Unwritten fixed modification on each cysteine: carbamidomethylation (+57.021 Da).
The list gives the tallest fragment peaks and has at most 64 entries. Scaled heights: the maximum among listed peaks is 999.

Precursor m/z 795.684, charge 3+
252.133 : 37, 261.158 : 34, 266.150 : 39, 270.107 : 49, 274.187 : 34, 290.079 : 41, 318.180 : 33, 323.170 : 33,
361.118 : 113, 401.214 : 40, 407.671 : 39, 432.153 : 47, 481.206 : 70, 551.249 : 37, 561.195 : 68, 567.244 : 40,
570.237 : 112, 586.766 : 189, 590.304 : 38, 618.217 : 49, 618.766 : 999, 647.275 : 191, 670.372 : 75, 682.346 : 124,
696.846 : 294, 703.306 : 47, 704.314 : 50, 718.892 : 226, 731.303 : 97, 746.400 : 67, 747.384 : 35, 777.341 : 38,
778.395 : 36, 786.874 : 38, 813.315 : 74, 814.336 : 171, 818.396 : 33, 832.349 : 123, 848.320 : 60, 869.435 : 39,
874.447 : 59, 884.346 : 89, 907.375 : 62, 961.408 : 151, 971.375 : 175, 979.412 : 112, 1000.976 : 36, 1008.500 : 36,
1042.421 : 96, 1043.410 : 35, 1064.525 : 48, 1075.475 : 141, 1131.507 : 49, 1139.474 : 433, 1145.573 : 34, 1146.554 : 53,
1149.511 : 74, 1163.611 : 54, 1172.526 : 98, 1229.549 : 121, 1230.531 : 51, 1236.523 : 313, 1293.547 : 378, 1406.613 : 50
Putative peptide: ACEAEGLTFIGPPASAMDSM[+15.9949]GEK (good, 90%) / ACEAEGLTFIGPPASAM[+15.9949]DSMGEK (speculative, 5%)
PTMs: oxidation on M20; Molecular formula: C99H157N25O37S3; Calculated monoisotopic mass: 2384.0334 Da; Matched intensity: 73%; Source protein: Propionyl-CoA carboxylase, alpha subunit (pccA, Q1DDA2); Species: Myxococcus xanthus; Stretches of unproven order: A1-E3, M17-D18, S19-K23
Explained peaks, taking the likeliest candidate: internal GPP (252.133), internal FI (261.158), internal PPA (266.150), internal CE (290.079), internal FIG (318.180), internal GPPA (323.170), b3 (361.118), b4 (432.153), b5 (561.195), y5 (567.244), y11++ (570.237), y12-CH4SO++ (586.766), b6 (618.217), y12++ (618.766), y13++ (647.275), a7 (703.306), b7 (731.303), y15++ (777.341), y7 (813.315), b8-H2O (814.336), b8 (832.349), y8 (884.346), y9-CH4SO (907.375), b9-H2O (961.408), y9 (971.375), b9 (979.412), y10 (1042.421), y11-CH4SO (1075.475), b11-H2O (1131.507), y11 (1139.474), b11 (1149.511), y12-CH4SO (1172.526), y13-CH4SO (1229.549), y12 (1236.523), y13 (1293.547), y14 (1406.613)

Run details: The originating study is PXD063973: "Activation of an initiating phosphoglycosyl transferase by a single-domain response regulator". Species: Myxococcus xanthus DK 1622. Peptides were produced with trypsin as the protease. Recorded with HCD fragmentation (instrument: Orbitrap Exploris 480).